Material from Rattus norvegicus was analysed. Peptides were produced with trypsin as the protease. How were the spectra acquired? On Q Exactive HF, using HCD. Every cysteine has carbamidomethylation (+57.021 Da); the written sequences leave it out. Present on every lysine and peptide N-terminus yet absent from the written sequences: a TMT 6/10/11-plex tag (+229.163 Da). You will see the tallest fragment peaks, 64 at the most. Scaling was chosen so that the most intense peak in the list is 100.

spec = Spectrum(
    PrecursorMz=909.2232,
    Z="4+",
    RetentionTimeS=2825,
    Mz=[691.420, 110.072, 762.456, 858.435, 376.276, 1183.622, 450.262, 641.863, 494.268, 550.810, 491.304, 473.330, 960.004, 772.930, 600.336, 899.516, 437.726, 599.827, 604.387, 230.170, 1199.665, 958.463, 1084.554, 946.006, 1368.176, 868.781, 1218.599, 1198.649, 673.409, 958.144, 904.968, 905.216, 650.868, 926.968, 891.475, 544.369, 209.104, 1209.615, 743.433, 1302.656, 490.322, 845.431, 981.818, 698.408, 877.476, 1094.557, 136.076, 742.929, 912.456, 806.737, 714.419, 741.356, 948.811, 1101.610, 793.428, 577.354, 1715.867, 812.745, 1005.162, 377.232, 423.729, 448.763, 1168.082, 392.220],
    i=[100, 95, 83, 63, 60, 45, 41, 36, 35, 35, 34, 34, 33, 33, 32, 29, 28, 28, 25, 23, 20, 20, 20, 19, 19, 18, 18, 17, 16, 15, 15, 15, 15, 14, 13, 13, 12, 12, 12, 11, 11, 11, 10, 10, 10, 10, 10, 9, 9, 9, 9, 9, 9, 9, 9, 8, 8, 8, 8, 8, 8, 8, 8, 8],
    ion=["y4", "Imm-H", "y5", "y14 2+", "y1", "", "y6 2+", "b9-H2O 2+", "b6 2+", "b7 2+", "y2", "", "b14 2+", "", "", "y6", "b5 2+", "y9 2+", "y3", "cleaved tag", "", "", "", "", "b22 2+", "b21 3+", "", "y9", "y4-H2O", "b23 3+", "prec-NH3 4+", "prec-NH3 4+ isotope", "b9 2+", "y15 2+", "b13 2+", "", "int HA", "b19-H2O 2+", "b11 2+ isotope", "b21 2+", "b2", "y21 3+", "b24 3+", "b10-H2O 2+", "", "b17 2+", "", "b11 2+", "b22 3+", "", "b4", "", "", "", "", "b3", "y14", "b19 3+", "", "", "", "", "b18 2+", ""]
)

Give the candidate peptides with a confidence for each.
FLSHCLLVTLACHHPGDFTPAMHASLDK
Confidence: 99%
Other candidates: none in contention
Probable co-eluting peptide: LYTEGYQVPPGATYTAIEAPK [z=3] - y2 at 473.330 | y3 at 544.369 | b5 at 793.428 | b7 at 1084.554 | b8 at 1183.622